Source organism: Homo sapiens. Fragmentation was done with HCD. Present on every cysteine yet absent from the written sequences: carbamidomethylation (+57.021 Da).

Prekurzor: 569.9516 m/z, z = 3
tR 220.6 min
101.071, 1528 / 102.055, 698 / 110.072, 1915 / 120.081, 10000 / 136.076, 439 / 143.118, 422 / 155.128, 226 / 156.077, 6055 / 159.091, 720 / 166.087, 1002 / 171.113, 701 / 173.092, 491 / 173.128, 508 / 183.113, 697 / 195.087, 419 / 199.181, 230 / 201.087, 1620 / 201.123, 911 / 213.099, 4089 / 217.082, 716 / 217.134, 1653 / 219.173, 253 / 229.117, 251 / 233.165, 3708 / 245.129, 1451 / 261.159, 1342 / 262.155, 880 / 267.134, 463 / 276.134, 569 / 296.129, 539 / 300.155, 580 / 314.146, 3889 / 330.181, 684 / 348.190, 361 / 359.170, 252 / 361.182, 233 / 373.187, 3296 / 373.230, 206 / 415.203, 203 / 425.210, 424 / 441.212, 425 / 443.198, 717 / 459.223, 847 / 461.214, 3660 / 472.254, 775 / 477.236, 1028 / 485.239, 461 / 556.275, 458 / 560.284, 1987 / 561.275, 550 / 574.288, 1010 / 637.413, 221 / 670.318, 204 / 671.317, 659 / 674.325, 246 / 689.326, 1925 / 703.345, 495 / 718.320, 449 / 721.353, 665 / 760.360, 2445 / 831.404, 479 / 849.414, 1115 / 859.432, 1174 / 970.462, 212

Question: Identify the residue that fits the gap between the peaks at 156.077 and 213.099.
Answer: The residue matching the gap of 57.022 is glycine (G), residue mass 57.021.

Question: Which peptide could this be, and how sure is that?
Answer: {"FLSQ(deam)PFQVAEVFTGH": "confident"}

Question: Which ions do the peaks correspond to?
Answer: 156.077 y(1), 213.099 y(2), 314.146 y(3), 461.214 y(4), 560.284 y(5), 689.326 y(6), 760.360 y(7), 859.432 y(8), 261.159 b(2), 348.190 b(3), 477.236 b(4), 574.288 b(5), 721.353 b(6), 849.414 b(7), 195.087 y(2)-H2O, 671.317 y(6)-H2O, 970.462 y(9)-NH3, 485.239 y(9)-H2O²⁺, 330.181 b(3)-H2O, 459.223 b(4)-H2O, 556.275 b(5)-H2O, 703.345 b(6)-H2O, 831.404 b(7)-H2O, 233.165 a(2), 143.118 VA-CO internal, 171.113 VA internal, 173.092 AE-CO internal, 173.128 LS-CO internal, 183.113 LS-H2O internal, 201.087 AE internal, 201.123 LS internal, 217.082 SQ(deam) internal, 217.134 PF-CO internal, 229.117 EV internal, 245.129 PF internal, 276.134 FQ internal, 300.155 VAE internal, 373.187 PFQ internal, 472.254 PFQV internal, 101.071 immonium Q, 102.055 immonium E, 110.072 immonium H, 120.081 immonium F

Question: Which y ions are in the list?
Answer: y1, y2, y3, y4, y5, y6, y7 and y8.